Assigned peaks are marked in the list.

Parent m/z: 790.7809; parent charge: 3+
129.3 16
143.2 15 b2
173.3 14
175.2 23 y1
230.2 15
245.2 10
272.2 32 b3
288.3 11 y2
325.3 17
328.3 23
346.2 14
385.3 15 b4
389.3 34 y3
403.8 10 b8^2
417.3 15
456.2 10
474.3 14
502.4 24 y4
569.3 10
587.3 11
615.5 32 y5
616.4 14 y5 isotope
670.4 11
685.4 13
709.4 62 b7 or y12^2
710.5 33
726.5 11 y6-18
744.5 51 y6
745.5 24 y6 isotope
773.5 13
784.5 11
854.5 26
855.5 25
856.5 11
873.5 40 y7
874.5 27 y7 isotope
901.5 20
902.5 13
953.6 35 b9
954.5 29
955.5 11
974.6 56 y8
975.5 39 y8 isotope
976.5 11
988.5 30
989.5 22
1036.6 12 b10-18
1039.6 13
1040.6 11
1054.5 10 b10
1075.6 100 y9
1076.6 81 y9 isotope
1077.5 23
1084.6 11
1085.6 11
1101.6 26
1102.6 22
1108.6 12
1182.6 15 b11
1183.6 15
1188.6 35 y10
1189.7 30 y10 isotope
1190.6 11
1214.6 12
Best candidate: AAELKPVPFTQLTTEEILTLR
Probability: 99%
Elemental formula: C108H180N26O33; Error: +0.1 ppm; Share of listed intensity explained: 58%; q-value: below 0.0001; Measured neutral mass: 2369.321 Da

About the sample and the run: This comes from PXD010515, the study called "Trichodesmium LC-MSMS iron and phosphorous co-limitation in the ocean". Material from Trichodesmium erythraeum IMS101 was analysed. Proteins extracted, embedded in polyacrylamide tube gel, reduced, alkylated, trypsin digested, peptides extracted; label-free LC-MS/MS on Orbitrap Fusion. Sample conditions: strain: IMS101. Digestion enzyme: trypsin. The instrument used was Orbitrap Fusion. MS2 resolution: low (0.5 m/z tolerance).